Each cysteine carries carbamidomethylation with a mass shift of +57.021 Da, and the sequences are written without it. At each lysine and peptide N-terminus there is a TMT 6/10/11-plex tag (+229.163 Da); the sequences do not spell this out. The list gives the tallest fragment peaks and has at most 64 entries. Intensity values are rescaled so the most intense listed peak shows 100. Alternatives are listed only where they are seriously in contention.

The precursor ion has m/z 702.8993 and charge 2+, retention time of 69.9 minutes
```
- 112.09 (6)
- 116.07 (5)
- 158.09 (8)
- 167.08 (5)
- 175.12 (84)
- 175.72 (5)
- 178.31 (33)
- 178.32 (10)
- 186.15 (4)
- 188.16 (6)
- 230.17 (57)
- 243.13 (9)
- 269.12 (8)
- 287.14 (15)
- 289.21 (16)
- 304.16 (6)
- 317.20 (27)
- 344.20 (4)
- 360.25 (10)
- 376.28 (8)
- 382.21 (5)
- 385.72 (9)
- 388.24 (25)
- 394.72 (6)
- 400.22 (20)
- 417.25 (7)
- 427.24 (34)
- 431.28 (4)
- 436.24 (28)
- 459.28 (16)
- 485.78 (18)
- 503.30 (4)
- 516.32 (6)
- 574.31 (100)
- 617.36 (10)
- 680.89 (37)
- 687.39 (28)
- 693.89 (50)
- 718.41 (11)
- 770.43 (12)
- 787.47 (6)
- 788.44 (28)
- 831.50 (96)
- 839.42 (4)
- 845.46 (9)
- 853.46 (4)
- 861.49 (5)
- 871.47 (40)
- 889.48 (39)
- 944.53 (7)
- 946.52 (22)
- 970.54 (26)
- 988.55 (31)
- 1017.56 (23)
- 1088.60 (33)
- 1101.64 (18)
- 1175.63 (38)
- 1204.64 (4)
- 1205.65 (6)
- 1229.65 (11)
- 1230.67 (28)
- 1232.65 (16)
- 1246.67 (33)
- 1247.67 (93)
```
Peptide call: SAADLTTVLER 0.99
Modified residues: only the fixed ones | Precursor mass error: +1.2 ppm | Backbone bonds with an ion: 10 of 10
Marked peaks: 112.09 is R-NH3 immonium, 158.09 is y1-NH3+, 175.12 is y1+, 230.17 is intact tag, 243.13 is int(LE), 287.14 is y2-NH3+, 289.21 is a1+, 304.16 is y2+, 317.20 is b1+, 360.25 is a2+, 388.24 is b2+, 400.22 is y3-NH3+, 417.25 is y3+, 431.28 is a3+, 459.28 is b3+, 516.32 is y4+, 574.31 is b4+, 617.36 is y5+, 687.39 is b5+, 693.89 is p-H2O++, 718.41 is y6+, 770.43 is b6-H2O+, 788.44 is b6+, 831.50 is y7+, 861.49 is a7+, 871.47 is b7-H2O+, 889.48 is b7+, 946.52 is y8+, 970.54 is b8-H2O+, 988.55 is b8+, 1017.56 is y9+, 1088.60 is y10+, 1101.64 is b9+, 1230.67 is b10+

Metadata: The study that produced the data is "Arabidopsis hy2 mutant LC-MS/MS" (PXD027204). The sample material stems from Arabidopsis thaliana. Sample conditions: strain: Col-4; material: seedlings; genotype: wild type; medium: half-strength Murashige and Skoog, 1% sucrose, agar; fraction: 5. Proteins were digested with trypsin. The fragmentation method was HCD, and the measurements were made on Orbitrap Fusion Lumos.